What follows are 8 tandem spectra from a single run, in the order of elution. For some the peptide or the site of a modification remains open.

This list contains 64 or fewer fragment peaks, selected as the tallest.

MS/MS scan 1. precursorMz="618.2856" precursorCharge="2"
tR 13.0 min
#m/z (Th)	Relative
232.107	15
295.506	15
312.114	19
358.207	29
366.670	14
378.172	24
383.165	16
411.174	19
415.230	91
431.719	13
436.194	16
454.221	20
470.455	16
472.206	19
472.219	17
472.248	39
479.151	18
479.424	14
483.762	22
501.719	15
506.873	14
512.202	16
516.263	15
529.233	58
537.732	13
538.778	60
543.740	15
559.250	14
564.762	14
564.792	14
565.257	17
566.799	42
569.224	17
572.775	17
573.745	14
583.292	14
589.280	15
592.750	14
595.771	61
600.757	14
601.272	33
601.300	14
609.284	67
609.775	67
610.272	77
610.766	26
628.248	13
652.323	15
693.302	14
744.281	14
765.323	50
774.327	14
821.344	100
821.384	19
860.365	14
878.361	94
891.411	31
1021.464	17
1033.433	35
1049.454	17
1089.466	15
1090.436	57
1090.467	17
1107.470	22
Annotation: y3 358.207, y4 415.230, y5 601.300, b4 472.219, b6 821.344, b6^2 411.174, b7 878.361, b9 1089.466, y5-H2O 583.292, b7-H2O 860.365, parent-H2O^2 609.284, parent-NH3^2 609.775, parent-NH3^2+i 610.272, b9+i 1090.467
Putative peptide: GREEYE[Carbamidomethyl]GPNK
Confidence: 20%
Competing matches: GRE[Carbamidomethyl]EYEGPNK - 20%; [Carbamidomethyl]-GREEYEGPNK - 10%; GREE[Carbamidomethyl]YEGPNK - 10%; anything else - 40%

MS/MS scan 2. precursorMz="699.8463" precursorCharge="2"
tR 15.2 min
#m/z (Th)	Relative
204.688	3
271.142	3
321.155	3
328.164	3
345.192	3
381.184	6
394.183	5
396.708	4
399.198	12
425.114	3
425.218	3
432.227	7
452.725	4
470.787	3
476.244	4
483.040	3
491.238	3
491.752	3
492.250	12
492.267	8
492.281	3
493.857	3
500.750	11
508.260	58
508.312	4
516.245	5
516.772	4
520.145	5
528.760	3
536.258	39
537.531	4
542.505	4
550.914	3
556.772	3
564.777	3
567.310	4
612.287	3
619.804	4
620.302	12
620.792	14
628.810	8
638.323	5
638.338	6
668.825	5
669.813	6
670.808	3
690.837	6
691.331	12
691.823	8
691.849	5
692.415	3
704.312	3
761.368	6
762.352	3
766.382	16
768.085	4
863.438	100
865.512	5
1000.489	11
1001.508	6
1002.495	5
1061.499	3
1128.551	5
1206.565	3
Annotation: y3 425.218, y6 638.323, y7 766.382, y8 863.438, y8^2 432.227, y9 1000.489, y9^2 500.750, y10 1128.551, y10^2 564.777, y11^2 628.810, b3 271.142, b4 399.198, b5 536.258, b7 761.368, b7^2 381.184, b11 1061.499, y2-NH3 321.155, y9-H2O^2 491.752, y11-H2O^2 619.804, y11-NH3^2 620.302, b12-H2O 1206.565, a5 508.260, parent-H2O^2 690.837, parent-NH3^2 691.331, int AQQ 328.164, int QQH 394.183, int QQHP 491.238
Putative peptide: AAQQHPQAAASYR
Confidence: 99%
Mass error: -1.4 ppm

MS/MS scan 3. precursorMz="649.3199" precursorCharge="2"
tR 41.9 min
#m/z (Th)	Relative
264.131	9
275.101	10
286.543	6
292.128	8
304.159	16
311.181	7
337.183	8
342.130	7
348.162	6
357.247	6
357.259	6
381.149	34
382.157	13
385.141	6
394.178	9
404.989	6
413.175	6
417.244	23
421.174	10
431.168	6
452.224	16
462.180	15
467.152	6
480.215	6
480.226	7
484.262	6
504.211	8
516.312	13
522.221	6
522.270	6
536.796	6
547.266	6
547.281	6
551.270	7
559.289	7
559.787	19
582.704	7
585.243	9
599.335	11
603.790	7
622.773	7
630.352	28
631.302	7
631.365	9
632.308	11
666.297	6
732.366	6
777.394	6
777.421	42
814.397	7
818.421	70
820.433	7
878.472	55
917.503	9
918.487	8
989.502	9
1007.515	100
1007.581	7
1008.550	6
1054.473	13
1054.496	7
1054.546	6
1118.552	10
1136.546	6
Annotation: y3 357.247, y7 818.421, y8 917.503, y9 1054.546, b3 381.149, b4 480.215, b9 1054.473, a4 452.224
Putative peptide: [Carbamidomethyl]-GEHVPGFC[Carbamidomethyl]LPK
Confidence: 45%
Competing matches: GE[Carbamidomethyl]HVPGFC[Carbamidomethyl]LPK - 10%; GEH[Carbamidomethyl]VPGFC[Carbamidomethyl]LPK - 5%; anything else - 40%

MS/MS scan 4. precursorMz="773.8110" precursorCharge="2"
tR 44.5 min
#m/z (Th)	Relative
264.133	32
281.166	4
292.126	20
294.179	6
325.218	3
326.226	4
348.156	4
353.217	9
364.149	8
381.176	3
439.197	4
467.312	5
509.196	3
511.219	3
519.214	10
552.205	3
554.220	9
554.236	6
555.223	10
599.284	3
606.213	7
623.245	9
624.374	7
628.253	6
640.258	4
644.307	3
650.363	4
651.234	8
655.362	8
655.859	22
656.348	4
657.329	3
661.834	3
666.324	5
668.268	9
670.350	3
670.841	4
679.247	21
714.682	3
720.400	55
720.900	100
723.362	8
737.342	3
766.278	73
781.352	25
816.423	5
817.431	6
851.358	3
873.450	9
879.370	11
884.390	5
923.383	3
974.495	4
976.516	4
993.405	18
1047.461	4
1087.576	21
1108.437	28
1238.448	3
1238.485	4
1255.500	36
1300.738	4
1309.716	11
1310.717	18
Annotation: y4 519.214, y5 679.247, y6 766.278, y7 879.370, y8 993.405, y9 1108.437, y10 1255.500, y10^2 628.253, b2 292.126, b3 439.197, b4 554.220, b5 668.268, b6 781.352, y10-NH3 1238.485, b5-NH3 651.234, b7-NH3 851.358, a2 264.133
Putative peptide: [Carbamidomethyl]-SFFDNISC[Carbamidomethyl]DDNR
Confidence: 50%
Competing matches: anything else - 50%

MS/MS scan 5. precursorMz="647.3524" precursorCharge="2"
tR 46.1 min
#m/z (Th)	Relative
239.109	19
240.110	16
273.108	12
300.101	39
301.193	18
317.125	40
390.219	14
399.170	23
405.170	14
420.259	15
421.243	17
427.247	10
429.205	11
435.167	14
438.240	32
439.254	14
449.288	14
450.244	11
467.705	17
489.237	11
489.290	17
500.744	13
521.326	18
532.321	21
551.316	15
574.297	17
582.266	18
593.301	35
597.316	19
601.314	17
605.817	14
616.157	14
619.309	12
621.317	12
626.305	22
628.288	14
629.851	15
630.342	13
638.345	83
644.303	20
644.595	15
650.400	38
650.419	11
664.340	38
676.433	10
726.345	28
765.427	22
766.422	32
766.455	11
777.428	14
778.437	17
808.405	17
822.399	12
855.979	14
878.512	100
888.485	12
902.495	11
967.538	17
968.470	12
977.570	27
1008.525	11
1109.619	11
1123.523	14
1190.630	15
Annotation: y3 301.193, y4 438.240, y5 551.316, y6 650.400, y7 765.427, y8 878.512, y9 977.570, y9^2 489.290, b2 317.125, b5 644.303, b10^2 574.297, b2-NH3 300.101, b3-NH3 399.170, b5-H2O 626.305, b6-NH3 726.345, parent-H2O^2 638.345
Putative peptide: [Carbamidomethyl]-QMVIDVLHPGK
Confidence: 40%
Competing matches: QM[Carbamidomethyl]VIDVLHPGK - 25%; anything else - 35%

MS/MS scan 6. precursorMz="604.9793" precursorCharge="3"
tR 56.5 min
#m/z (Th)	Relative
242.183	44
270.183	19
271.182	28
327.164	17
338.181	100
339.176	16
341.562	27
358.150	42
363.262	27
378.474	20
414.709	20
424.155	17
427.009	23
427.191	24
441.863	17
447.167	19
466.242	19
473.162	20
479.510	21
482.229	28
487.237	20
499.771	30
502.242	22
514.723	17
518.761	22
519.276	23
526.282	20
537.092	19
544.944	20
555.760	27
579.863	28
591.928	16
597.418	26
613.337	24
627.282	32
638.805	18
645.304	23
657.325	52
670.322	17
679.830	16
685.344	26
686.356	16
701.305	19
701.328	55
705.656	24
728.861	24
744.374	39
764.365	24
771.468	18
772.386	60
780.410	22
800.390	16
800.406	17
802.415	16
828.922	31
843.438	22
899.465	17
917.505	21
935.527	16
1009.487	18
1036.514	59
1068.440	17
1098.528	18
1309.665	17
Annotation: y2 338.181, y5 701.328, y6 800.390, y7 899.465, y8 1036.514, y8^2 518.761, y11^2 685.344, y12^2 728.861, y13^2 772.386, y14^2 828.922, b2 270.183, a2 242.183, int GYH 358.150
Putative peptide: [Carbamidomethyl]-VLSSLGYHVVTFDYR
Confidence: 85%
Competing matches: anything else - 15%
Mass error: -2.5 ppm

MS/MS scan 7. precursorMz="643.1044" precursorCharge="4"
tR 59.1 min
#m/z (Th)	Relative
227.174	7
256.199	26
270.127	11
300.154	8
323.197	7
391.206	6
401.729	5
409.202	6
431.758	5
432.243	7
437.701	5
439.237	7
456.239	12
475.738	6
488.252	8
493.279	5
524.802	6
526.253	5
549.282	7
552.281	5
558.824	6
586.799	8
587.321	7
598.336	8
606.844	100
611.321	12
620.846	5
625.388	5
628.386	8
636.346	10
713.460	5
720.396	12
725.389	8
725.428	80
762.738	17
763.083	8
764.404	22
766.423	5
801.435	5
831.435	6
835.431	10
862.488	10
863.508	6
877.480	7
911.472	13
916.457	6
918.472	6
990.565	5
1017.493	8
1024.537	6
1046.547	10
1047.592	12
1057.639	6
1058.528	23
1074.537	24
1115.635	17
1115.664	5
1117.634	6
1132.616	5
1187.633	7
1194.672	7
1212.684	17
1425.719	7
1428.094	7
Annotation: no ion series assigned
Putative peptide: no reliable match

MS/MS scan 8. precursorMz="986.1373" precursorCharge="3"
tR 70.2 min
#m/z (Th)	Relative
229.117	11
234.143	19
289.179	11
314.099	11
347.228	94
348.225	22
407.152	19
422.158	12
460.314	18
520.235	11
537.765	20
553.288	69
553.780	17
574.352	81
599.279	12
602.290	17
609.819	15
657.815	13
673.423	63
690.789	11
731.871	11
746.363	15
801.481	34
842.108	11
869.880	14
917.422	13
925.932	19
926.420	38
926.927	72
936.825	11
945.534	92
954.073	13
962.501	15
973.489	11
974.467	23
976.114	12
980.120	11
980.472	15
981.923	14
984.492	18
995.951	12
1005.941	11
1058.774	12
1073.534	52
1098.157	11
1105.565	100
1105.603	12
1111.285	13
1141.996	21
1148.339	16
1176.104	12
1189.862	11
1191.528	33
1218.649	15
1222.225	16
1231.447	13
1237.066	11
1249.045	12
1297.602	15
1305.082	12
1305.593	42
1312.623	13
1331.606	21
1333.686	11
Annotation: y2 234.143, y3 347.228, y4 460.314, y5 574.352, y6 673.423, y7 801.481, y9 945.534, y10 1105.565, y10^2 553.288, y11 1218.649, y11^2 609.819, y12 1333.686, y13^2 731.871, b6 599.279, b9 974.467, b10 1073.534, b12 1331.606, b15^2 869.880, b16^2 926.420, b22^2 1249.045, b23^2 1305.593, b16-H2O^2 917.422, parent-H2O^3 980.120, parent-NH3^3 980.472, int DL 229.117, int EEY 422.158, b16^2+i 926.927
Putative peptide: HSSSTVFDLVEEYEN[Deamidated]IC[Carbamidomethyl]GSQVNILSK
Confidence: 60%
Competing matches: HSSSTVFDLVEEYENIC[Carbamidomethyl]GSQVNILSK selected as M+1 - 35%

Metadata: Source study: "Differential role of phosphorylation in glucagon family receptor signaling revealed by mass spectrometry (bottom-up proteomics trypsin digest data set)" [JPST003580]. Source species: Homo sapiens. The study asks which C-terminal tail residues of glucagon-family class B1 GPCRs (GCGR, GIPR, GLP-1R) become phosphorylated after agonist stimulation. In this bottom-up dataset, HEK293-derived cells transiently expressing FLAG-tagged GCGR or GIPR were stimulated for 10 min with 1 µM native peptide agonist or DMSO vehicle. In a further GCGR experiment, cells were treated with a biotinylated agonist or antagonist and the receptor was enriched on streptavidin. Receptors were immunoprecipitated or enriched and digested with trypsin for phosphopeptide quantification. Conditions of this sample: strain: FreeStyle 293-F; material: cells; treatment: biotinylated GCGR agonist; dose: 1 µM; time: 10 min. Digestion: trypsin.